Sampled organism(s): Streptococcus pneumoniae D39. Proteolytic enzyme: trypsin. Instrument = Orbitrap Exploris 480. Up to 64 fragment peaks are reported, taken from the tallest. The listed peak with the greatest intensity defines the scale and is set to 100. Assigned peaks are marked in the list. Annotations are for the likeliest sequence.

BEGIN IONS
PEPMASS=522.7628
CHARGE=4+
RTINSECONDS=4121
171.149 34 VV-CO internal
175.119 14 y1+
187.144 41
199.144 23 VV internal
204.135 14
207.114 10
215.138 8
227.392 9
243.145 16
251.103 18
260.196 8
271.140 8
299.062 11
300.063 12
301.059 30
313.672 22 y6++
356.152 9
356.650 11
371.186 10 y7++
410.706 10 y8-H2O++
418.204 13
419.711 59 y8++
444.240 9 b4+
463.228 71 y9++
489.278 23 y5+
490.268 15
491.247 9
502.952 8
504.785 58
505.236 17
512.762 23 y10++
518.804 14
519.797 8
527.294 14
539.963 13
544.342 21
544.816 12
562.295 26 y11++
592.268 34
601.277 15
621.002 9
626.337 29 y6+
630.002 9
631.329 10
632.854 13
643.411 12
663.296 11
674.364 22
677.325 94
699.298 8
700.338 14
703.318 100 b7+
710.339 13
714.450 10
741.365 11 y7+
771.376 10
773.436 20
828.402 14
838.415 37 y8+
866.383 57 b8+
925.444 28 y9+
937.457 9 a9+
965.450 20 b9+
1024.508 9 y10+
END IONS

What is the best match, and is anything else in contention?
RGMVGSDYVVVSPDHGGVTR
Probability: 0.99
Probable second peptide in the scan: GGGVVFGPTPR, 2+, precursor 522.29. Ions: b4+ 271.14, y5+ 527.29, y6+ 674.36, y7+ 773.44